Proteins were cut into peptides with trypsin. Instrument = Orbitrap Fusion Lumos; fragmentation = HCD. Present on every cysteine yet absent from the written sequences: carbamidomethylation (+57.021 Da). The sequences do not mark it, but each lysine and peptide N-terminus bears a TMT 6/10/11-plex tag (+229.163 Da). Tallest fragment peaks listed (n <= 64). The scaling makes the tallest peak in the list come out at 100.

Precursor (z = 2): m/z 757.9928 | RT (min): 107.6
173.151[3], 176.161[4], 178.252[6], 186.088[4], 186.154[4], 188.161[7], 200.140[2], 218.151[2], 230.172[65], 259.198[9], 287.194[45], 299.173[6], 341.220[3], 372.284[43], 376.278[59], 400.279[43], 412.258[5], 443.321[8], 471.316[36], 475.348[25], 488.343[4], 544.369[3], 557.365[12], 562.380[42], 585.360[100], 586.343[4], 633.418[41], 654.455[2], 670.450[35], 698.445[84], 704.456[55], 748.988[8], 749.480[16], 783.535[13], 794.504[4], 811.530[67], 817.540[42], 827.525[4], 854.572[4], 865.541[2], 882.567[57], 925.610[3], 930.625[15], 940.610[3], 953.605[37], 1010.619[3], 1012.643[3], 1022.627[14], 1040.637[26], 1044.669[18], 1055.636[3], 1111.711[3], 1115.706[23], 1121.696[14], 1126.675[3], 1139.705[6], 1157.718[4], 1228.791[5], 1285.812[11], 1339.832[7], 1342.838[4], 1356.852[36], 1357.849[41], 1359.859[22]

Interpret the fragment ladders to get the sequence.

Neutral mass 1513.971 Da (precursor m/z 757.9928, 2+).

y series, C-terminal residue first, counted from water plus a proton (19.018):
y1 376.278: +357.260 = K(+229.16)
y2 475.348: +99.070 = V
y3 562.380: +87.032 = S
y4 633.418: +71.038 = A
y5 704.456: +71.038 = A
y6 817.540: +113.084 = L/I
y7 930.625: +113.085 = L/I
y8 1044.669: +114.044 = N
y9 1115.706: +71.037 = A
y10 1228.791: +113.085 = L/I
Delta mass, final y ion to intact peptide (MH+): 286.19 = G with the terminal +229.16

b fragments, read from the N-terminus, starting with one proton (1.007):
b1 287.194: +286.187 = G with the terminal +229.16
b2 400.279: +113.085 = L/I
b3 471.316: +71.037 = A
b4 585.360: +114.044 = N
b5 698.445: +113.085 = L/I
b6 811.530: +113.085 = L/I
b7 882.567: +71.037 = A
b8 953.605: +71.038 = A
b9 1040.637: +87.032 = S
b10 1139.705: +99.068 = V
From the last b ion up to MH+ less water: 357.26 = K(+229.16)

The matching peptide is GIANLLAASVK; 1513.960 Da is its calculated mass. Telling L from I takes more than these masses.

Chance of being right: 99%
Peak assignments:
b4: 585.360
b5: 698.445
b6: 811.530
intact tag: 230.172
y1: 376.278
b7: 882.567
y5: 704.456
b1: 287.194
b2: 400.279
a2: 372.284
y3: 562.380
y6: 817.540
y4: 633.418
b8: 953.605
b3: 471.316
a5: 670.450
b9: 1040.637
y2: 475.348
y9: 1115.706
y8: 1044.669
precursor-NH3 2+: 749.480
y7: 930.625
b9-H2O: 1022.627
b10-H2O: 1121.696
a6: 783.535
a4: 557.365
a1: 259.198
precursor-H2O 2+: 748.988
a3: 443.321
int IAN: 299.173
b10: 1139.705
y10: 1228.791
int IANL: 412.258
b6-NH3: 794.504
a7: 854.572
int AN: 186.088
a8: 925.610
y3-H2O: 544.369
a9: 1012.643
a10: 1111.711
int NLL: 341.220
b7-NH3: 865.541